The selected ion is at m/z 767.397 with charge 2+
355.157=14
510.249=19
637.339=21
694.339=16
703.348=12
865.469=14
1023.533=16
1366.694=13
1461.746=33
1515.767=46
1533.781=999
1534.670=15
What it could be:
  APADNTVNIKTFDK [strong]
Calculated monoisotopic mass: 1532.7835 Da; Backbone bonds with an ion: 4 of 13; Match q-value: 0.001; Peptide ends: one end was not made by the enzyme; Order not shown by the fragments: A1-D4, N5-V7, N8-K10, T11-D13
Fragment annotation:
510.249	y4
865.469	y7
355.157	b4
694.339	b13++
1533.781	precursor

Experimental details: The protease here was trypsin. Setup: timsTOF Pro, CID.